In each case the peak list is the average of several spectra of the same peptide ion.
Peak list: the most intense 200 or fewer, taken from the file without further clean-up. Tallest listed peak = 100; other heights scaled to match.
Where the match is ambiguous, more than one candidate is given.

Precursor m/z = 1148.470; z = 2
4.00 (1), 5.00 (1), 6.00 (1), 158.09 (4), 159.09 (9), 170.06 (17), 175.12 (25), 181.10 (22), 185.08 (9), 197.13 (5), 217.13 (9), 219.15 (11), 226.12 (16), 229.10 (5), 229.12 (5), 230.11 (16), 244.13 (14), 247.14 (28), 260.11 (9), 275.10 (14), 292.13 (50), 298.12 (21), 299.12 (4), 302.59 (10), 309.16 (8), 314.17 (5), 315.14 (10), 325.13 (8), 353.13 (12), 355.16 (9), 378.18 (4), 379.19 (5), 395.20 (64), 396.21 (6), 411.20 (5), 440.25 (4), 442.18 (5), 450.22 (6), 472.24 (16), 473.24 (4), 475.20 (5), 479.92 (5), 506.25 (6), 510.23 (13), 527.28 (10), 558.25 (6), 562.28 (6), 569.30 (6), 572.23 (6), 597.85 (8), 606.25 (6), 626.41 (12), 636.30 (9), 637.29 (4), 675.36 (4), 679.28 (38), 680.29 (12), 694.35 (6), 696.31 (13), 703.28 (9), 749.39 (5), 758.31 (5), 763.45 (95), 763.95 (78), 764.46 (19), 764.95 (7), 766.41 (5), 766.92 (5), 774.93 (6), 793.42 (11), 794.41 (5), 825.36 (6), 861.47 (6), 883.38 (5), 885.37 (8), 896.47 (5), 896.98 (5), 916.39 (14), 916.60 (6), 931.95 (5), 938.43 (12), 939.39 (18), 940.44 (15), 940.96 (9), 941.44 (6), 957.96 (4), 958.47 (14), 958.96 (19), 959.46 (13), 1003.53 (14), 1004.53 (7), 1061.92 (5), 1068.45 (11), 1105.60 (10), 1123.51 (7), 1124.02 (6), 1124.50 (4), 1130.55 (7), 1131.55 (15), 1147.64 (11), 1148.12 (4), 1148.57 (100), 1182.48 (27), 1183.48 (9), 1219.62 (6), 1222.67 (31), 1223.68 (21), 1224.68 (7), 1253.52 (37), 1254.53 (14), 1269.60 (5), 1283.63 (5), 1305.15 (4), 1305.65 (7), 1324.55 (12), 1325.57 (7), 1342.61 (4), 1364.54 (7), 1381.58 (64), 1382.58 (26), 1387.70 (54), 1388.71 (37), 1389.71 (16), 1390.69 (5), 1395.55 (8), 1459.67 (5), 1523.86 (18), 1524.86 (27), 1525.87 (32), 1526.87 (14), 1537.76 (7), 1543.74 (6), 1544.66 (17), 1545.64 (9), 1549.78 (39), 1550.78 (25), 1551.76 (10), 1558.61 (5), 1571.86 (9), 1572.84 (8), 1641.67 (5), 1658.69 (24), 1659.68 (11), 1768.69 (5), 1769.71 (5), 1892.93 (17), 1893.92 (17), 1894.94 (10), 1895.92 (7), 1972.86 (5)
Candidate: YQW(diox)QNYGAANENEWDGYR (secure)
Mods: dioxidation on W3
Intensity explained: 29%
Source protein: Nucleoside-specific channel-forming protein Tsx (tsx, P0A927)
Position in protein: 169-186
Taxon: Escherichia coli
Order not fixed by the main ion series: Y1-Q2, W3-Q4, G16-Y17
Annotation: 395.20 is y3+, 1381.58 is y12+, 292.13 is b2+, 679.28 is y5-NH3+, 1253.52 is y10+, 1182.48 is y9+, 1382.58 is y12+ isotope, 175.12 is y1+, 1658.69 is y14+, 939.39 is y7+, 1544.66 is y13+, 275.10 is b2-NH3+, 1254.53 is y10+ isotope, 510.23 is y4+, 696.31 is y5+, 1324.55 is y11+, 680.29 is y5-NH3+ isotope, 1068.45 is y8+, 1659.68 is y14+ isotope, 159.09 is immonium W, 1545.64 is y13+ isotope, 1183.48 is y9+ isotope, 885.37 is y15-NH3++, 1325.57 is y11+ isotope, 1364.54 is y12-NH3+, 396.21 is y3+ isotope, 825.36 is y6+, 1768.69 is b14-H2O+, 475.20 is internal QW(diox)Q, 1641.67 is y14-NH3+, 1769.71 is b14-H2O+ isotope, 378.18 is y3-NH3+, 158.09 is y1-NH3+

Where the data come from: Organism(s): Escherichia coli. Fragmentation was done with HCD.